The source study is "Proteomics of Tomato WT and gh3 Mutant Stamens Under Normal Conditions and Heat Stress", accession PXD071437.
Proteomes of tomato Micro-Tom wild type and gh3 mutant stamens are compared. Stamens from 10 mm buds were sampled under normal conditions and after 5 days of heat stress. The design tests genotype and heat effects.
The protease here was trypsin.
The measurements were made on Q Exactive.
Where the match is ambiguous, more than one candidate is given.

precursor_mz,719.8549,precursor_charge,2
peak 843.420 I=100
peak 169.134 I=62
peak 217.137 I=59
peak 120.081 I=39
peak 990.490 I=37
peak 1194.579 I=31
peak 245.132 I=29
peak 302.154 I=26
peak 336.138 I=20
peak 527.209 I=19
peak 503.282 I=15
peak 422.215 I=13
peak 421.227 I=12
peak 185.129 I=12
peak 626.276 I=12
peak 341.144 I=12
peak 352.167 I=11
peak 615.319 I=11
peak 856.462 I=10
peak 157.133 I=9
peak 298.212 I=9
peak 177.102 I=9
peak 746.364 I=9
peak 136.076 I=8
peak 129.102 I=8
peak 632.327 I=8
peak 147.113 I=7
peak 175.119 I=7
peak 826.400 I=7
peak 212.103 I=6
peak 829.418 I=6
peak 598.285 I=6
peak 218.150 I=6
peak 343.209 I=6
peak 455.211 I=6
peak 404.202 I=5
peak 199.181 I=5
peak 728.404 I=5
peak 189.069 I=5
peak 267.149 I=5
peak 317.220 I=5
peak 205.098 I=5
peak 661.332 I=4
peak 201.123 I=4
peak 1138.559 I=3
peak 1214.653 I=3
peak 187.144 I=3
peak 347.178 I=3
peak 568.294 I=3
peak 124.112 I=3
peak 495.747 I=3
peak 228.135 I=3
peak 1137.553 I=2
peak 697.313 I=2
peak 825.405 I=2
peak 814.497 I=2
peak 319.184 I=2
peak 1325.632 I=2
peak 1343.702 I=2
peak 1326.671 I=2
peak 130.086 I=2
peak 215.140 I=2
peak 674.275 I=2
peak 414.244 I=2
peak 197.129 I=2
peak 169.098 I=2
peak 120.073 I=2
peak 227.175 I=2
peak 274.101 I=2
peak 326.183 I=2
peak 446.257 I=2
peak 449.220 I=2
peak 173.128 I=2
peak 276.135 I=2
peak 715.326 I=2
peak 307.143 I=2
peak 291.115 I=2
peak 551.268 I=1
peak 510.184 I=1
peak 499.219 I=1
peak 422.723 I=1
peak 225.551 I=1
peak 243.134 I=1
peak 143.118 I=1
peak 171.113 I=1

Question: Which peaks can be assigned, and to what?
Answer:
mz,ion
147.113,y1
218.150,y2
317.220,y3
446.257,y4
503.282,y5
632.327,y6
746.364,y7
843.420,y8
422.215,y8^2
990.490,y9
495.747,y9^2
1137.553,y10
1194.579,y11
1325.632,y12
245.132,b2
302.154,b3
449.220,b4
129.102,y1-H2O
130.086,y1-NH3
201.123,y2-NH3
825.405,y8-H2O
826.400,y8-NH3
217.137,a2
421.227,a4
143.118,internal-VA-CO
171.113,internal-VA
177.102,internal-GF-CO
189.069,internal-MG
205.098,internal-GF
212.103,internal-PN
336.138,internal-MGF
341.144,internal-PNE
352.167,internal-GFF
527.209,internal-PNEGE
626.276,internal-PNEGEV
120.081,immonium F
1138.559,y10+i

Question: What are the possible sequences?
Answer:
- LMGFFPNEGEVAK: near certain, 99%

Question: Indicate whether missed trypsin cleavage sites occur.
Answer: None were missed.

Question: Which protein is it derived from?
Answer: NADH-ubiquinone oxidoreductase 21kDa subunit N-terminal domain-containing protein (LOC101260659, A0A3Q7HFV9), residues 85 to 97.